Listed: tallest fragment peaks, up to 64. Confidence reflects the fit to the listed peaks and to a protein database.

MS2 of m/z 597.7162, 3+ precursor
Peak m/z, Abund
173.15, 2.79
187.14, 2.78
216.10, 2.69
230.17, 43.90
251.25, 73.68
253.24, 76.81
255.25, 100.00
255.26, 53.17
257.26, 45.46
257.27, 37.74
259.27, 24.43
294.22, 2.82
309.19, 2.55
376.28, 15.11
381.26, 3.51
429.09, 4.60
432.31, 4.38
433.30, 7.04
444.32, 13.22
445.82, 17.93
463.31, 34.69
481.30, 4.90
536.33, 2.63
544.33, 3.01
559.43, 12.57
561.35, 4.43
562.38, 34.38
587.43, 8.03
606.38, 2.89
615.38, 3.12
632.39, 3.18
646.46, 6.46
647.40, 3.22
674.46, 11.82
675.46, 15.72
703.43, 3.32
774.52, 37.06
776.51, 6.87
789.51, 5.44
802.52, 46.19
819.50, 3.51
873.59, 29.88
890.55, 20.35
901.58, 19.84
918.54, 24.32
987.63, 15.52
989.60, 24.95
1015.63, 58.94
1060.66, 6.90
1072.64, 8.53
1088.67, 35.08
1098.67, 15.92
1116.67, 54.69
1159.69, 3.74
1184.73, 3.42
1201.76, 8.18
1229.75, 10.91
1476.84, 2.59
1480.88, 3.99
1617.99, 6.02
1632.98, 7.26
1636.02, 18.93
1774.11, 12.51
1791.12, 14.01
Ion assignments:
230.17	whole tag
294.22	b(1)++
376.28	y(1)+
463.31	y(2)+
559.43	a(1)+
562.38	y(3)+
587.43	b(1)+
606.38	b(7)-H2O++
646.46	a(2)+
674.46	b(2)+
675.46	y(4)+
774.52	a(3)+
776.51	y(5)+
802.52	b(3)+
873.59	a(4)+
890.55	y(6)+
901.58	b(4)+
987.63	a(5)+
1015.63	b(5)+
1098.67	b(6)-H2O+
1116.67	b(6)+
1791.12	precursor+
Match: [+229.1629]-K[+229.1629]SQVNTIVSK[+229.1629]
Confidence: 99%
PTMs: a TMT 6/10/11-plex tag on the N-terminus, a TMT 6/10/11-plex tag on K1 and a TMT 6/10/11-plex tag on K10
Theoretical neutral mass: 1790.1234 Da
Explained intensity: 42%
Backbone bonds with an ion: 9 of 9
Protein's organism: Cyprinodon variegatus
Measured neutral mass: 1790.127 Da
Order not shown by the fragments: none
Probable co-eluting peptide: [+229.1629]-K[+229.1629]AMEAVAAQGK[+229.1629], charge 3, m/z 597.70; its peaks: y(2)+ 433.30, y(3)+ 561.35, y(4)+ 632.39, y(5)+ 703.43, b(3)+ 789.51, b(4)+ 918.54, b(7)+ 1159.69

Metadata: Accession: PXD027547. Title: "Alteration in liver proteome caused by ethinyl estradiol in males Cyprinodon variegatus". Source organism: Cyprinodon variegatus. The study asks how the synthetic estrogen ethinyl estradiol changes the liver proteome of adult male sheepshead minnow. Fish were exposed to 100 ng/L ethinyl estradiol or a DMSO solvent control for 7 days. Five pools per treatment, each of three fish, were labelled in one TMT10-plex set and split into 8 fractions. The peptides result from digestion with trypsin. Data acquired on LTQ Orbitrap Elite.